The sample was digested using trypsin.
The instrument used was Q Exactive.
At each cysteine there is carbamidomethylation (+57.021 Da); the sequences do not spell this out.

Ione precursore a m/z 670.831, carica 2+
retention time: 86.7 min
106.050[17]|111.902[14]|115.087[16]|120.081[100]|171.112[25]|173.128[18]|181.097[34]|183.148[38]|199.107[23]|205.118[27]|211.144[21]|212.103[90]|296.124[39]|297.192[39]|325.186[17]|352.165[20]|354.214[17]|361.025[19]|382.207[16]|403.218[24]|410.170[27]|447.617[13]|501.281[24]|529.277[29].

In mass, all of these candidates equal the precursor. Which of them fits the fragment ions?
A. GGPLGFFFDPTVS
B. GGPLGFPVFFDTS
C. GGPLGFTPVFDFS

Best fit: A

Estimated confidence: secure, 99%
Peaks accounted for: y(1) = 106.050; F immonium = 120.081; int(LG) = 171.112; int(PT-H2O) = 181.097; int(PL-CO) = 183.148; int(PT) = 199.107; y(2) = 205.118; int(PL) = 211.144; b(3) = 212.103; a(4) = 297.192; b(4) = 325.186; int(GFF) = 352.165; a(5) = 354.214; b(5) = 382.207; y(4) = 403.218; int(FFD) = 410.170; a(6) = 501.281; b(6) = 529.277